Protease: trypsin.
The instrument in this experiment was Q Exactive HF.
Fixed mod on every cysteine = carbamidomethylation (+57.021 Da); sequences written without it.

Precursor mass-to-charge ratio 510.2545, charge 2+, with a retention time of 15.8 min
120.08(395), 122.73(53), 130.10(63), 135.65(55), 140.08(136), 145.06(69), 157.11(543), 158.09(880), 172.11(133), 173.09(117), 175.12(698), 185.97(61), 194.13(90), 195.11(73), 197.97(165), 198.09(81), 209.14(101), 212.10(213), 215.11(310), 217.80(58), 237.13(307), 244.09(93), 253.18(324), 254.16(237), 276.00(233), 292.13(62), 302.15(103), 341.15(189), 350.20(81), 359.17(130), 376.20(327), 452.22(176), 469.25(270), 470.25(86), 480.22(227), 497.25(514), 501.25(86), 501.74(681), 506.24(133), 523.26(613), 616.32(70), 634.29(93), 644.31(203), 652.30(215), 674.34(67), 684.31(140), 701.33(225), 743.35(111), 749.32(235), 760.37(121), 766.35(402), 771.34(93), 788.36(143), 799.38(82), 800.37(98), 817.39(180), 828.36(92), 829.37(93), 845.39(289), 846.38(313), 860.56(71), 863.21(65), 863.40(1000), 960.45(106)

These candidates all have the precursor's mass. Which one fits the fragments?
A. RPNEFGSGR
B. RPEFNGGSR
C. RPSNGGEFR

A, RPNEFGSGR. The number of matched b and y ions is 12 for A, 8 for B and 5 for C.

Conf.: 99%
Annotated peaks: {"175.12": "y1", "376.20": "y4", "523.26": "y5", "652.30": "y6", "766.35": "y7", "863.40": "y8", "254.16": "b2", "497.25": "b4", "644.31": "b5", "701.33": "b6", "788.36": "b7", "845.39": "b8", "157.11": "y1-18", "158.09": "y1-17", "215.11": "y2-17", "302.15": "y3-17", "359.17": "y4-17", "506.24": "y5-17", "634.29": "y6-18", "749.32": "y7-17", "846.38": "y8-17", "237.13": "b2-17", "350.20": "b3-18", "480.22": "b4-17", "684.31": "b6-17", "771.34": "b7-17", "828.36": "b8-17", "469.25": "a4", "616.32": "a5", "760.37": "a7", "817.39": "a8", "501.25": "precursor-18^2", "501.74": "precursor-17^2", "145.06": "internal GS", "212.10": "internal PN", "244.09": "internal NE", "292.13": "internal FGS", "120.08": "Imm-F", "829.37": "b8-17 isotope"}